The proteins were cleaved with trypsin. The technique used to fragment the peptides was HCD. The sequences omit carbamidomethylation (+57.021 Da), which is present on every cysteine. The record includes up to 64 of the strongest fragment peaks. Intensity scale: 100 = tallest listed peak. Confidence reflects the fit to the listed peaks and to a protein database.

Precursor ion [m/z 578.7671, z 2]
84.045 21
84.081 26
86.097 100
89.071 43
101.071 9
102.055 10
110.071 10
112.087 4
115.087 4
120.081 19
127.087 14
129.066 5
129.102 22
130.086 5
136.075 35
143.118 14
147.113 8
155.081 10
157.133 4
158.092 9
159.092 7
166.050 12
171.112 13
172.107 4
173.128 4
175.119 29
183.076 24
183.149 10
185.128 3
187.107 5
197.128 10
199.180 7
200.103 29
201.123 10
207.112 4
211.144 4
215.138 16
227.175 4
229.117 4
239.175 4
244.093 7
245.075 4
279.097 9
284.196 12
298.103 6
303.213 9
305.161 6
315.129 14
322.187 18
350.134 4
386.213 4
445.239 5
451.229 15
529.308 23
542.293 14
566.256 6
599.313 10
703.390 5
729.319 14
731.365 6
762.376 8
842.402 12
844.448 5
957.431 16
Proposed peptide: AQDIYDEFR [99%]
Calculated monoisotopic mass: 1155.5197 Da
Mass error: -0.0 ppm
Intensity explained: 54%
Backbone bonds with an ion: 7 of 8
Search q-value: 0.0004
Measured neutral mass: 1155.520 Da
Stretches of unproven order: A1-Q2
Interpreted peaks:
84.045 21 immonium E-H2O
84.081 26 ?
86.097 100 immonium L/I
89.071 43 ?
101.071 9 immonium Q
102.055 10 immonium E
110.071 10 ?
112.087 4 immonium R-NH3
115.087 4 ?
120.081 19 immonium F
127.087 14 ?
129.066 5 ?
129.102 22 ?
130.086 5 ?
136.075 35 immonium Y
143.118 14 ?
147.113 8 ?
155.081 10 ?
157.133 4 ?
158.092 9 y_1-NH3
159.092 7 ?
166.050 12 ?
171.112 13 ?
172.107 4 a_2
173.128 4 ?
175.119 29 y_1
183.076 24 b_2-NH3
183.149 10 ?
185.128 3 ?
187.107 5 ?
197.128 10 ?
199.180 7 ?
200.103 29 b_2
201.123 10 internal-DI-CO
207.112 4 ?
211.144 4 ?
215.138 16 ?
227.175 4 ?
229.117 4 internal-DI
239.175 4 ?
244.093 7 internal-QD
245.075 4 internal-DE
279.097 9 internal-YD
284.196 12 ?
298.103 6 b_3-NH3
303.213 9 ?
305.161 6 y_2-NH3
315.129 14 b_3
322.187 18 y_2
350.134 4 ?
386.213 4 ?
445.239 5 ?
451.229 15 y_3
529.308 23 ?
542.293 14 ?
566.256 6 y_4
599.313 10 ?
703.390 5 ?
729.319 14 y_5
731.365 6 ?
762.376 8 ?
842.402 12 y_6
844.448 5 ?
957.431 16 y_7